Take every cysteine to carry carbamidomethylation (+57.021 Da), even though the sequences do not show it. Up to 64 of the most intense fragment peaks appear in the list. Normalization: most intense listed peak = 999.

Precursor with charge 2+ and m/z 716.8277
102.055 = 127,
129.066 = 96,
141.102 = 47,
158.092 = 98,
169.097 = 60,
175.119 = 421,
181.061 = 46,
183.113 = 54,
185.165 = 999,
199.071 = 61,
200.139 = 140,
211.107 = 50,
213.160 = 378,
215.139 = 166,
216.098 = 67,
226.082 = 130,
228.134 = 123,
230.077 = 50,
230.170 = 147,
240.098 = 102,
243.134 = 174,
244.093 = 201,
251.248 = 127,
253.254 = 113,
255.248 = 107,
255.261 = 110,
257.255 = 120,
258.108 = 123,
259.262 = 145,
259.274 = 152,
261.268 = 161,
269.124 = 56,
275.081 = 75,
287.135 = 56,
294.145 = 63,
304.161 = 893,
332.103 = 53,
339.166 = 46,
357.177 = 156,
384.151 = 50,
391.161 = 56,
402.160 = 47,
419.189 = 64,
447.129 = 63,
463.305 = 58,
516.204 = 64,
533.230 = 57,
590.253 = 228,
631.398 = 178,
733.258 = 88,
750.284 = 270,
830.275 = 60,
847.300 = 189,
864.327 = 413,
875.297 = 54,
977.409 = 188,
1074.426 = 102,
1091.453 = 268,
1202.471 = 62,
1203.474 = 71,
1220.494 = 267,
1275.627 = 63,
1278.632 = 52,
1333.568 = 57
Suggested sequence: VLENLNCGNDER
ID confidence: 99%
Not ruled out: none close
Elemental formula: C56H93N19O23S | Calculated mass: 1431.6412 Da | Share of listed intensity explained: 73% | Bond coverage: 11 of 11 | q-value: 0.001 | Observed mass: 1431.641 Da | Stretches of unproven order: none
Identified fragments: 102.055 immonium E, 158.092 y1-NH3, 175.119 y1, 185.165 a2, 200.139 int NL-CO, 213.160 b2, 215.139 int LE-CO, 216.098 int EN-CO, 226.082 int EN-H2O, 228.134 int NL, 230.077 int ND, 243.134 int LE, 244.093 int EN, 275.081 int NC, 287.135 y2-NH3, 304.161 y2, 332.103 int NCG, 339.166 int LEN-H2O, 357.177 int LEN, 402.160 y3-NH3, 419.189 y3, 447.129 int CGND, 516.204 y4-NH3, 533.230 y4, 590.253 y5, 733.258 y6-NH3, 750.284 y6, 847.300 y7-NH3, 864.327 y7, 977.409 y8, 1074.426 y9-NH3, 1091.453 y9, 1203.474 y10-NH3, 1220.494 y10, 1333.568 y11

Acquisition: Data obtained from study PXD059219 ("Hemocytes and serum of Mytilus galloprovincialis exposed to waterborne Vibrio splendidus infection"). The specimen is from Mytilus galloprovincialis. Sample details: run type: fraction series; material: hemocytes; tmt mix: 5 control and 5 Vibrio splendidus infected pools; fraction: high pH fraction 1. Enzyme: trypsin. Spectra were acquired on LTQ Orbitrap Elite.